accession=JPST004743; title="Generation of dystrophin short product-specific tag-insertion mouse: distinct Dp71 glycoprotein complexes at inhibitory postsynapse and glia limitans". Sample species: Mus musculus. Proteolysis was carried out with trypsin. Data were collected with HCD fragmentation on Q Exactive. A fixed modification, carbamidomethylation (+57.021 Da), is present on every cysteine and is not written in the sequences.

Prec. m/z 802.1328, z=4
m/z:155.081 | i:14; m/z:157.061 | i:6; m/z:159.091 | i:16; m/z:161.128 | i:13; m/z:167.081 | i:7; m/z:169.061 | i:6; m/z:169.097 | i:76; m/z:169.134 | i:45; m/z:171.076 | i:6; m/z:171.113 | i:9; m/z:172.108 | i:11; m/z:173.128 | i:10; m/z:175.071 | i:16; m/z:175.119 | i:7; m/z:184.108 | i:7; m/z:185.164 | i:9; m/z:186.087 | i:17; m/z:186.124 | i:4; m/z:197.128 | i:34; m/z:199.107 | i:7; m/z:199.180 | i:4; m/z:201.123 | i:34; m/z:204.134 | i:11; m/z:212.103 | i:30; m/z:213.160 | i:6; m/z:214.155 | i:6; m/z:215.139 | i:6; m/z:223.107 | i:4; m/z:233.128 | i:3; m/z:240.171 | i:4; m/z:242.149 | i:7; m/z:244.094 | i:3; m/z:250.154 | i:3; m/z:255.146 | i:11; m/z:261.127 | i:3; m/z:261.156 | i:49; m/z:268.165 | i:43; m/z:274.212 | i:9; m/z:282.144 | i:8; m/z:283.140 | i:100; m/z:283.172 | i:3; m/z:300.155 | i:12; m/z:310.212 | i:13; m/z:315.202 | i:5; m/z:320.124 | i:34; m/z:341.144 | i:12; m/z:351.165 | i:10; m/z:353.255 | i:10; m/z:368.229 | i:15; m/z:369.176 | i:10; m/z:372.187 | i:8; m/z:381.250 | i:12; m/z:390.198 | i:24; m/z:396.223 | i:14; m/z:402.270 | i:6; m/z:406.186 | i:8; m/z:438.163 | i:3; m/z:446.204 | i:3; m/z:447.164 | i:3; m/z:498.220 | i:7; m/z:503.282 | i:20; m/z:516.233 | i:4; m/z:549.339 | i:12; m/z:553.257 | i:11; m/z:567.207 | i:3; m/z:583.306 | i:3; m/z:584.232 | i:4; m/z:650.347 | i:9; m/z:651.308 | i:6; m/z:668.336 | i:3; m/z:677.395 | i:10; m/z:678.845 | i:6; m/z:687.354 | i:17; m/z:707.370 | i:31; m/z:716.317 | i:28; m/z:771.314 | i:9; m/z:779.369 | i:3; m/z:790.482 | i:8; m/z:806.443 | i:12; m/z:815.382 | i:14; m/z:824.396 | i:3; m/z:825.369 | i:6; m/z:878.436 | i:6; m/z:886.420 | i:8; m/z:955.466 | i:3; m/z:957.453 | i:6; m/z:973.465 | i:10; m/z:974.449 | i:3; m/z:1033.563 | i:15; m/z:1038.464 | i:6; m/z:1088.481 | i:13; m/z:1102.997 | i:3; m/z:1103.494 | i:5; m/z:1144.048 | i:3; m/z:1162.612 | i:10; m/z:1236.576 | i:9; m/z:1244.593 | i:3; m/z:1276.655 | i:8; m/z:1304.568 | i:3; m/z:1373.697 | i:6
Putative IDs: {"LTADKSSSTAYM[Oxidation]QLSSLTSEDSAVYFCAR": 0.90}
Calculated mass: 3204.4591 Da | Precursor error: +13.4 ppm | Matched intensity: 17% | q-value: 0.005 | Measured neutral mass: 3204.502 Da | Order not fixed by the main ion series: L1-T2, A3-T18, S19-E20, C27-A28
Assignments: y1 = 175.12 | b2-H2O = 197.13 | b2 = 215.14 | b3-H2O = 268.17 | b6-NH3^2+ = 300.16 | y3 = 406.19 | y4 = 553.26 | y5 = 716.32 | y6 = 815.38 | y7 = 886.42 | y8 = 973.47 | y9 = 1088.48 | b24-H2O^2+ = 1236.58 | y11 = 1304.57